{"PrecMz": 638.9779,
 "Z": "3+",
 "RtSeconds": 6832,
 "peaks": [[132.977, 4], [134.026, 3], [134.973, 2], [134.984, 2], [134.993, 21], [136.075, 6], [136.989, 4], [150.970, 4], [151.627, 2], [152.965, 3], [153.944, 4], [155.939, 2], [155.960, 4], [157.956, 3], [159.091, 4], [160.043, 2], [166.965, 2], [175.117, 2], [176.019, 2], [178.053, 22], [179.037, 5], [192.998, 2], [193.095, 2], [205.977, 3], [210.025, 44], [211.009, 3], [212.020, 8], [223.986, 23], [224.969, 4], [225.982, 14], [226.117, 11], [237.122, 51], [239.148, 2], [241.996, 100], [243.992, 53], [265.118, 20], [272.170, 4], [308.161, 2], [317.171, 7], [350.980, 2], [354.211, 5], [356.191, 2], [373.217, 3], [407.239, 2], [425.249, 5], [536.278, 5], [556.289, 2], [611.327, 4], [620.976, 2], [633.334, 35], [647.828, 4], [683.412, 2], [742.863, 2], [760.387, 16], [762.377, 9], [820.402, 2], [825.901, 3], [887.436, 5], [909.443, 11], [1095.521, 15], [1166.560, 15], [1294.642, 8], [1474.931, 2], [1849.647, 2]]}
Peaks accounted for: 175.12 y1, 272.17 y2, 373.22 y3, 536.28 y4, 633.33 y5, 317.17 y5(2+), 762.38 y6, 909.44 y7, 1095.52 y8, 1166.56 y9, 1294.64 y10, 647.83 y10(2+), 760.39 y12(2+), 825.90 y13(2+), 265.12 b2, 820.40 b7, 356.19 y3-17, 308.16 y5-18(2+), 237.12 a2, 354.21 internal-PQK, 425.25 internal-PQKA, 611.33 internal-PQKAW, 136.08 immonium Y, 159.09 immonium W
Suggested sequence: TYMPQKAWFEPYTPR (firm)
Modified residues: none | Formula: C91H127N21O23S | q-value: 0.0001

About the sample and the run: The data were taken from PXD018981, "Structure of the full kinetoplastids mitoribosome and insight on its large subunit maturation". Organisms in this study: Leishmania tarentolae and Trypanosoma cruzi cruzi. The enzyme used for digestion was trypsin. Instrument for these spectra: Q Exactive.